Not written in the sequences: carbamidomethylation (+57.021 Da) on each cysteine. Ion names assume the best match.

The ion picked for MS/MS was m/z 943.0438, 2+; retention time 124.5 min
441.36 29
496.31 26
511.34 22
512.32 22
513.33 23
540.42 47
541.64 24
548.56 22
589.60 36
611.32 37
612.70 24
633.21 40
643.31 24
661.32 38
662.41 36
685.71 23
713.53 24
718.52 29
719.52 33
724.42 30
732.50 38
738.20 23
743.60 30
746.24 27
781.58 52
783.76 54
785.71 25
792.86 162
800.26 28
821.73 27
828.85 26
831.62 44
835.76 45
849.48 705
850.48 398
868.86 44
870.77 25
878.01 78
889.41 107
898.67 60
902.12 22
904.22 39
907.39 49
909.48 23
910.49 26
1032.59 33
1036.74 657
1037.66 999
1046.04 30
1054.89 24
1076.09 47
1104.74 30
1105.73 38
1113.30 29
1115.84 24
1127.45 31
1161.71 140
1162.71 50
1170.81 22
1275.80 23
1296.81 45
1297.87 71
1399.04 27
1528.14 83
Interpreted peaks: {"y8": 849.48, "y10 +RV": 1104.74, "y11 +G": 1161.71, "b4": 441.36, "b5 +V": 540.42, "b8 +AIG": 781.58, "b10 +RV": 1036.74, "b12 +PY": 1296.81, "b15++ +TEG": 792.86, "b11-H2O": 1115.84, "y8 M+1": 850.48, "y11 M+1": 1162.71}
Assignment: DVLLVAIGRVPYTEGLGL
Estimated confidence: firm
Modified residues: none; Formula: C87H145N21O25; Calculated monoisotopic mass: 1884.0720 Da; Precursor mass error: +0.5 ppm; Share of listed intensity explained: 45%; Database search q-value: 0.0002; From protein: Dihydrolipoyl dehydrogenase, mitochondrial (dld1, O00087); Precursor neutral mass: 1884.073 Da; Residues whose order the peaks leave open: D1-L4, A6-I7, R9-V10, P11-Y12, T13-G15, L16-L18

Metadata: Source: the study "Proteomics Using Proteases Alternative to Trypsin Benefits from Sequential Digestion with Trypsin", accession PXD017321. Organism: Schizosaccharomyces pombe OY26. Experimental condition: strain: oy26; material: whole cell lysate; extract: in-gel digest with AspN. enzyme=Asp-N. Data were collected with CID fragmentation on LTQ Orbitrap Elite. MS2 resolution: low (0.5 m/z tolerance).